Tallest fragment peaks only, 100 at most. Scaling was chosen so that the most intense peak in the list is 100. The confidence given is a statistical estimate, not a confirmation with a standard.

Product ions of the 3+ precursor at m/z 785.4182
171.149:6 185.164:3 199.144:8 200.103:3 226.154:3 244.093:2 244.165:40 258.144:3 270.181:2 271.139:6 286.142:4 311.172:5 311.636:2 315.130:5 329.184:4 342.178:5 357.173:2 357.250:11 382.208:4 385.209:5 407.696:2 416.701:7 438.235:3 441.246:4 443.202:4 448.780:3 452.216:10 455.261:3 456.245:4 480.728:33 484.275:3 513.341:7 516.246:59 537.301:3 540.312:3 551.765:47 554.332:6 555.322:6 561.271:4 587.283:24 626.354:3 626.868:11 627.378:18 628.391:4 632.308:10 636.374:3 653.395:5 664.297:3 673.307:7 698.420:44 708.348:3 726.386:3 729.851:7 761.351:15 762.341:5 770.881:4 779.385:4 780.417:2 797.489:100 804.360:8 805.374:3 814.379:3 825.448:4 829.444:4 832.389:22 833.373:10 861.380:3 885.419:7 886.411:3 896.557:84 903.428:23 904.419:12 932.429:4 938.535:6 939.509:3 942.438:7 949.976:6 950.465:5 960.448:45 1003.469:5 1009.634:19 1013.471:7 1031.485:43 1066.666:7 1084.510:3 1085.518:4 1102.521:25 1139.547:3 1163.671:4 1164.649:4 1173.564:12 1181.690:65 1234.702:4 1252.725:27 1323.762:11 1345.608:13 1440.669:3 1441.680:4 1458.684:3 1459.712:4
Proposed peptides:
1. VVGSM[+15.9949]AAEAAGAAAN[+0.9840]GLVVANGVIPK [99%]
Molecular formula: C101H172N28O34S
Share of listed intensity explained: 66%
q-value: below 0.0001
Species: Ferrimicrobium acidiphilum
Order not fixed by the main ion series: G3-A6, G22-V23, P25-K26
Annotated peaks:
mz,ion
244.165,y2
357.250,y3
513.341,y5
627.378,y6
698.420,y7
797.489,y8
896.557,y9
448.780,y9^2
1009.634,y10
1066.666,y11
1181.690,y12
1252.725,y13
626.868,y13^2
1323.762,y14
199.144,b2
561.271,b6
632.308,b7
761.351,b8
832.389,b9
903.428,b10
960.448,b11
1031.485,b12
1102.521,b13
1173.564,b14
1345.608,b16
1458.684,b17
226.154,y2-H2O
814.379,b9-H2O
885.419,b10-H2O
942.438,b11-H2O
1013.471,b12-H2O
1084.510,b13-H2O
1440.669,b17-H2O
171.149,a2
200.103,internal AAG
244.093,internal AN[+0.9840]G
270.181,internal GLV
271.139,internal NGV
286.142,internal N[+0.9840]GL
315.130,internal AAN[+0.9840]G
342.178,internal VANG
385.209,internal N[+0.9840]GLV
1085.518,b13-H2O M+1
1441.680,b17-H2O M+1

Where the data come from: The origin of the sample is Ferrimicrobium acidiphilum DSM 19497. The sample: strain: DSM 19497; material: cells. The proteins had been digested by trypsin. The instrument in this experiment was Orbitrap Fusion; ions were fragmented by HCD.